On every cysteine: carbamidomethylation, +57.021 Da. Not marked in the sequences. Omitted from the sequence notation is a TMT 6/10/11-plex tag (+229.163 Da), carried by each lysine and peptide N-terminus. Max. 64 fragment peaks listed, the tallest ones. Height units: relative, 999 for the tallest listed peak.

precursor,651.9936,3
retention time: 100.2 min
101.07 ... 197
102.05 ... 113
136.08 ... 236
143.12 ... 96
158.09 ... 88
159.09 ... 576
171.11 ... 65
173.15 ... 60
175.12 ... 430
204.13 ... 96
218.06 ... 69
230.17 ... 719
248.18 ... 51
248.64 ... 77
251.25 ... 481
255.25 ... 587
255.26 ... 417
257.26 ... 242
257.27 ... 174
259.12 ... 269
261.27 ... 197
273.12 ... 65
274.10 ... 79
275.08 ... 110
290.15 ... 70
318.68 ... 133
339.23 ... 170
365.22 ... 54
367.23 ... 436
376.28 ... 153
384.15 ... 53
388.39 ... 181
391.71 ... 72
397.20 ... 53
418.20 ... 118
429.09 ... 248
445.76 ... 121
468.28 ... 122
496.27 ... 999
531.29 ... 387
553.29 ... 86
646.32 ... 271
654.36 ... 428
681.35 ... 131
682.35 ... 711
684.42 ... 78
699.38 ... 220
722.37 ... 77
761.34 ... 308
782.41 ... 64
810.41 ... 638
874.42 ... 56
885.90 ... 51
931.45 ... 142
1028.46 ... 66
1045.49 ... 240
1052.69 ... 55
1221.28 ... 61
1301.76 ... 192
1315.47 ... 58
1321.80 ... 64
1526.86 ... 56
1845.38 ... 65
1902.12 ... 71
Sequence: HEWQVNGLDDIQDR
Reliability: 0.99
PTMs: only the fixed ones | Elemental formula: C81[13C]4H129N24[15N]O28 | Precursor error: +2.4 ppm | Share of listed intensity explained: 59% | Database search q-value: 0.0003 | Protein: Cofilin 2 (muscle) (A0A3Q2CLJ7) | Organism: Cyprinodon variegatus | Neutral mass: 1952.959 Da
Interpreted peaks: 101.07 is Q immonium | 102.05 is E immonium | 143.12 is GL-28 internal | 158.09 is y1-17 | 159.09 is W immonium | 171.11 is GL internal | 175.12 is y1 | 230.17 is intact tag | 248.64 is b2(2+) | 273.12 is y2-17 | 290.15 is y2 | 339.23 is a1 | 367.23 is b1 | 397.20 is b4-17(2+) | 418.20 is y3 | 468.28 is a2 | 496.27 is b2 | 531.29 is y4 | 646.32 is y5 | 654.36 is a3 | 682.35 is b3 | 761.34 is y6 | 782.41 is a4 | 810.41 is b4 | 874.42 is y7 | 931.45 is y8 | 1028.46 is y9-17 | 1045.49 is y9

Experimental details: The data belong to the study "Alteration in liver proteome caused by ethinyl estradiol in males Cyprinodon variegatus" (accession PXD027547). Source organism: Cyprinodon variegatus. Sample conditions: run type: fraction series; material: liver; sex: male; TMT mix: 5 ethinyl estradiol 100 ng/L pools and 5 solvent control (DMSO) pools; time: 7 days exposure. Protease: trypsin. Instrument | LTQ Orbitrap Elite.